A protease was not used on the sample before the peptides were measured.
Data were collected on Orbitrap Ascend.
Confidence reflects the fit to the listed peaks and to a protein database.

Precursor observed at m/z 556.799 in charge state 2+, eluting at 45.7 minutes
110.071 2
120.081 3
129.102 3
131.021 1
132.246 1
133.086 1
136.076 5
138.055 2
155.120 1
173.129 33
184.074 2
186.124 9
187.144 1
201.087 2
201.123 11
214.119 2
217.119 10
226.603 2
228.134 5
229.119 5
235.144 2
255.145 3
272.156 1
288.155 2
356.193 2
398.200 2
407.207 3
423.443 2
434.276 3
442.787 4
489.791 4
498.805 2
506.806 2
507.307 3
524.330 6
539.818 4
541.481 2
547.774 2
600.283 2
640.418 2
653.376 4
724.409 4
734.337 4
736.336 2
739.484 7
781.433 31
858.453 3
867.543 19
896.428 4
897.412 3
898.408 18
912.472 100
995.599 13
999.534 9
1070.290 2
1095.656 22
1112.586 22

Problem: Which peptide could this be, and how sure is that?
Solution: TVMGAEIRHV
Assignment confidence: probable
Could also be: TVMGAELRHV [unlikely]

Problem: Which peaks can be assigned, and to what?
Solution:
255.145 y2
524.330 y4
653.376 y5
724.409 y6
781.433 y7
912.472 y8
201.123 b2
858.453 b8
507.307 y4-NH3
173.129 a2
1112.586 prec
201.087 int(AE)
110.071 immonium H

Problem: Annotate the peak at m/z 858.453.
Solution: m/z 858.453 represents b8, namely the first 8 residues (TVMGAEIR), charge 1+.

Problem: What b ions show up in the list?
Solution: b2 and b8.

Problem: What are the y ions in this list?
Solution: y2, y4, y5, y6, y7 and y8.

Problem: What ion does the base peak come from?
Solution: That peak, m/z 912.472, is y8: the last 8 residues (MGAEIRHV), charge 1+.